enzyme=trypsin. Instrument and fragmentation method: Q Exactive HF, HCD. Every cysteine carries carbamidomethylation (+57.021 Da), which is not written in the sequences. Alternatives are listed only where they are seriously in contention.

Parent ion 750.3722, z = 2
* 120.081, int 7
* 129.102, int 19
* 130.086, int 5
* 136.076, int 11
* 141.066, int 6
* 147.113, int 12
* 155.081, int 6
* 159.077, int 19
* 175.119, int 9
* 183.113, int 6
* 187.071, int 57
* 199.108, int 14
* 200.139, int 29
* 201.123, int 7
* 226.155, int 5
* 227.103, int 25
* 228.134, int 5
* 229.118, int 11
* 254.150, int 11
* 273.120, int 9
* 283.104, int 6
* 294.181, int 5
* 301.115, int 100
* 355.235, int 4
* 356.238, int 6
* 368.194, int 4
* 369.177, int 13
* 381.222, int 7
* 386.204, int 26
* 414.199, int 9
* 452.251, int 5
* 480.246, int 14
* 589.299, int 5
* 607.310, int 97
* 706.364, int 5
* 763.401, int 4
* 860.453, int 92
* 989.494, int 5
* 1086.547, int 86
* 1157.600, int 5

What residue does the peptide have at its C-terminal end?
K, lysine.

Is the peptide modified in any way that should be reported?
No, none.

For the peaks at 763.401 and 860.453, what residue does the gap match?
Here the gap is 97.052, a match for proline (P) with its residue mass of 97.053.

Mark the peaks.
120.081 imm F, 129.102 y1-H2O, 130.086 y1-NH3, 147.113 y1, 155.081 int PG, 159.077 a2, 187.071 b2, 199.108 int PE-CO, 200.139 int NI-CO, 227.103 int PE, 228.134 int NI, 254.150 int PGV, 273.120 a3, 283.104 b3-H2O, 294.181 y2, 301.115 b3, 386.204 a4, 414.199 b4, 480.246 int PEPGV, 589.299 y5-H2O, 607.310 y5, 763.401 y7, 860.453 y8, 989.494 y9, 1086.547 y10

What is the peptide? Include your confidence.
GENIPEPGVPESFK
Posterior probability: 0.99

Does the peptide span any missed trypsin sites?
Count: 0.

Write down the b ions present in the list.
b2, b3 and b4.

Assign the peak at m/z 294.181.
m/z 294.181: y2, the last 2 residues (FK), charge 1+.

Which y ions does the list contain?
y1, y2, y5, y7, y8, y9 and y10.